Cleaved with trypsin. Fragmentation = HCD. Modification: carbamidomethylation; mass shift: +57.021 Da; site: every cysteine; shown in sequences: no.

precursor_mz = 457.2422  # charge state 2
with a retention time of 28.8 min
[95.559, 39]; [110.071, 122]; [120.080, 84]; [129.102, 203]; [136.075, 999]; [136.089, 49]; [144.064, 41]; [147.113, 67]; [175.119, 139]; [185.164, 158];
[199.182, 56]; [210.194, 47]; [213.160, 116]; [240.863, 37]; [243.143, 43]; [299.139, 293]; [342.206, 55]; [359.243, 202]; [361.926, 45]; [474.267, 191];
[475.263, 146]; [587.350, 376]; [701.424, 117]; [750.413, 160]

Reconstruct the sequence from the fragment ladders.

A precursor at m/z 457.2422 with charge 2+ means a neutral mass of 912.470 Da.

y series read C-terminus first; origin at water plus a proton (19.018):
y1 175.119: +156.101 = R
y3 359.243: +184.124 = tentatively A + L/I, order unknown
y4 474.267: +115.024 = D
y5 587.350: +113.083 = L/I
y6 750.413: +163.063 = Y
Taking the last y ion from MH+ leaves 163.06 = Y

These singly charged ions give only part of the sequence: YYLD[gap 184.124]R. L stands for leucine or isoleucine, which have the same mass.

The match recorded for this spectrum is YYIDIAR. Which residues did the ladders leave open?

Gap 184.124 -> IA (184.121)
Peptide mass: 912.471 Da (calculated).

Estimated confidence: secure
Fragment assignments:
136.075  immonium Y
587.350  y5
299.139  a2
359.243  y3
474.267  y4
750.413  y6
175.119  y1